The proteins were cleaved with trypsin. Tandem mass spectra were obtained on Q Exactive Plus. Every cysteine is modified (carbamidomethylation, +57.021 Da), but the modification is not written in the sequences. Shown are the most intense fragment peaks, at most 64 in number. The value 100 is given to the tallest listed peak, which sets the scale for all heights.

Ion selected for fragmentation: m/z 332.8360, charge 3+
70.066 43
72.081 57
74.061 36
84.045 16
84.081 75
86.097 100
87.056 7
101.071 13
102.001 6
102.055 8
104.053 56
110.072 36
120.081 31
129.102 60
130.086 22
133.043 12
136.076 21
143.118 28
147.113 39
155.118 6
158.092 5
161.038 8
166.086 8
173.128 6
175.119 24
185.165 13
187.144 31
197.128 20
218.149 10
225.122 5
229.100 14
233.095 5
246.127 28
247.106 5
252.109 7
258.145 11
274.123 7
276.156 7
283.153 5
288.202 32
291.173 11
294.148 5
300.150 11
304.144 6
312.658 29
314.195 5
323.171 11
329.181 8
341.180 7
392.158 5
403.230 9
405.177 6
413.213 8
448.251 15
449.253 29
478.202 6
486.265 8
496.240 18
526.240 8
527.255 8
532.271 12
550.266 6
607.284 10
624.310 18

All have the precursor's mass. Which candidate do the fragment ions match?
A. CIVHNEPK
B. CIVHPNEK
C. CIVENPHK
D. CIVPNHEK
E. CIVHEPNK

The peptide is CIVPNHEK (D).

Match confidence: very high, 99%
Fragment ions: 86.097 -> L/I immonium, 84.081 -> K-17 immonium, 129.102 -> y_1-18, 72.081 -> V immonium, 70.066 -> P immonium, 147.113 -> y_1, 74.061 -> y_1^2, 110.072 -> H immonium, 312.658 -> y_5^2, 246.127 -> a_2, 130.086 -> y_1-17, 197.128 -> internal-VP, 624.310 -> y_5, 84.045 -> E-18 immonium, 133.043 -> a_1, 258.145 -> y_2-18, 607.284 -> y_5-17, 102.055 -> E immonium, 527.255 -> y_4, 413.213 -> y_3, 274.123 -> b_2, 276.156 -> y_2, 87.056 -> N immonium, 252.109 -> internal-NH, 304.144 -> y_5-17^2, 478.202 -> internal-PNHE